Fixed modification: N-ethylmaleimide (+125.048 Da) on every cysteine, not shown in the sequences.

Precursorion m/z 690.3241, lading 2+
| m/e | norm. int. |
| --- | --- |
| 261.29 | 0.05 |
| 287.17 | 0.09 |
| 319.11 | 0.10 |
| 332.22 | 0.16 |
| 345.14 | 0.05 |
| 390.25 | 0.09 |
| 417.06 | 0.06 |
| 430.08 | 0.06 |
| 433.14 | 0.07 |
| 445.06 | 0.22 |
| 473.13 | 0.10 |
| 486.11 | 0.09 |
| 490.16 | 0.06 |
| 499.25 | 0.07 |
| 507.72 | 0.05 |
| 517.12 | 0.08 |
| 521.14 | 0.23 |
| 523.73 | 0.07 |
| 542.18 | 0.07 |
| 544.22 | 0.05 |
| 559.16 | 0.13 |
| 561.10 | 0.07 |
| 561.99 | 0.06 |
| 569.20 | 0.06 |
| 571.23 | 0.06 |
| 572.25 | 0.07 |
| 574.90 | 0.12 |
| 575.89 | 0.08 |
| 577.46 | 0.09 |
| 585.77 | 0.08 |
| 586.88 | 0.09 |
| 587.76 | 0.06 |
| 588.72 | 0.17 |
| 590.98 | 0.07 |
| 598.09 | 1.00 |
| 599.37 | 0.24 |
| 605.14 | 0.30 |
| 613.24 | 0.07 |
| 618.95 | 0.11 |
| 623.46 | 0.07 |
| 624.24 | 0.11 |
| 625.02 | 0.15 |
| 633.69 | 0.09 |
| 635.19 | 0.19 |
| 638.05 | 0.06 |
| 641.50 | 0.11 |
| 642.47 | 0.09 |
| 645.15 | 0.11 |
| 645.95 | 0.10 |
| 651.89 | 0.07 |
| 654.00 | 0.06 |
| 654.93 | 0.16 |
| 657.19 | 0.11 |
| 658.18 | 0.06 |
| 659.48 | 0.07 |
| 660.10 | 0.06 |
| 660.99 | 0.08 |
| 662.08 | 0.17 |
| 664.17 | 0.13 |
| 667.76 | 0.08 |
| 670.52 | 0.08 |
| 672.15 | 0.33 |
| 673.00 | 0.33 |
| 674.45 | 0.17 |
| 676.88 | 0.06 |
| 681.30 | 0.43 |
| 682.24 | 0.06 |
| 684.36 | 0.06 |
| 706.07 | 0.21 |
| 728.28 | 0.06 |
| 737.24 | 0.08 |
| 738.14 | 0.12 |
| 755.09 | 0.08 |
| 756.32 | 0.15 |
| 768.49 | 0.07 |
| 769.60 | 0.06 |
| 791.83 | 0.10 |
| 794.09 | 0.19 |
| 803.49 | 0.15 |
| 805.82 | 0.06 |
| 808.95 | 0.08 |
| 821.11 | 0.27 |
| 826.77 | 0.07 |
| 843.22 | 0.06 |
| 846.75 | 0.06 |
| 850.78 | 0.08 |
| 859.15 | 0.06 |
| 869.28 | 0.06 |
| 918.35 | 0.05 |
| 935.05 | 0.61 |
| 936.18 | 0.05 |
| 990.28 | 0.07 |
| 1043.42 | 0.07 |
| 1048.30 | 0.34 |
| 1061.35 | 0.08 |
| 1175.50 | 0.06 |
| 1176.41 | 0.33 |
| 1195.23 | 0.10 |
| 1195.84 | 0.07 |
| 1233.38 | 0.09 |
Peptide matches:
- ALFLNDANMAHY [0.99]
Molecular formula: C62H90N16O18S
Monoisotopic mass: 1378.6340 Da
Mass error: -0.2 ppm
Cleavages seen: 10 of 11
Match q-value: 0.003
Neutral mass: 1378.634 Da
Specificity: one end was not made by the enzyme
Order taken from the database: H11-Y12
Labelled peaks: 319.11 = y2 | 390.25 = y3 | 521.14 = y4 | 635.19 = y5 | 706.07 = y6 | 821.11 = y7 | 935.05 = y8 | 1048.30 = y9 | 1195.23 = y10 | 598.09 = y10++ | 654.93 = y11++ | 332.22 = b3 | 445.06 = b4 | 559.16 = b5 | 859.15 = b8 | 990.28 = b9 | 1061.35 = b10 | 542.18 = b5-NH3 | 657.19 = b6-NH3 | 728.28 = b7-NH3 | 1043.42 = b10-H2O | 417.06 = a4 | 681.30 = precursor-H2O++ | 658.18 = b6-NH3 iso1 | 936.18 = y8 iso1

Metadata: The proteins underwent trypsin digestion. The measurements used Orbitrap Fusion Lumos as the mass spectrometer and CID for fragmentation. Expect fragment mass errors of up to 0.5 m/z.